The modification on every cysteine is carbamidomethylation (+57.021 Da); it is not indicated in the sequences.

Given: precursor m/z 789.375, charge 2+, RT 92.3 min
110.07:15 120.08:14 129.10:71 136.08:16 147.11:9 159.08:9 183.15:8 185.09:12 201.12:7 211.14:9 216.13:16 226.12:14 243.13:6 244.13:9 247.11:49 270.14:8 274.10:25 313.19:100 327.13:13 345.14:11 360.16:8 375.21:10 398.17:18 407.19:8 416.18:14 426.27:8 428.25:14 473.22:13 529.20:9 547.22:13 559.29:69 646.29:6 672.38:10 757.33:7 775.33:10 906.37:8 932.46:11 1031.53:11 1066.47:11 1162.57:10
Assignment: TGDAAMVEMIPSKPM (prob. 99%)
Modifications: none; Chemical formula: C66H112N16O22S3; Calculated mass: 1576.7299 Da; Matched intensity: 69%; Bonds covered: 11 of 14; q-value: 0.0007; Measured neutral mass: 1576.735 Da; Specificity: one end was not made by the enzyme; Stretches of unproven order: T1-G2, P11-S12, P14-M15
Ion assignments:
  247.11 y(2)
  375.21 y(3)
  559.29 y(5)
  672.38 y(6)
  932.46 y(8)
  1031.53 y(9)
  1162.57 y(10)
  159.08 b(2)
  274.10 b(3)
  345.14 b(4)
  416.18 b(5)
  547.22 b(6)
  646.29 b(7)
  775.33 b(8)
  906.37 b(9)
  327.13 b(4)-18
  398.17 b(5)-18
  529.20 b(6)-18
  757.33 b(8)-18
  183.15 int IP-28
  185.09 int PS
  211.14 int IP
  216.13 int SK
  313.19 int PSK
  360.16 int MVE
  426.27 int IPSK

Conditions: The sample was prepared from Nematostella vectensis. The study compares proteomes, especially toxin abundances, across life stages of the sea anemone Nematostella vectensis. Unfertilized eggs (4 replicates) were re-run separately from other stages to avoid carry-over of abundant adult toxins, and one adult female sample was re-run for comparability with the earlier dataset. Eggs dejellied with cysteine; lysis in 8 M urea/ammonium bicarbonate, DTT/iodoacetamide, trypsin digestion, C18 StageTip desalting; nanoUHPLC 180-min gradient on 50 cm PepMap C18, Q Exactive Plus, data-dependent top-15 HCD. The peptides come from proteins digested with trypsin. Which fragmentation method? HCD.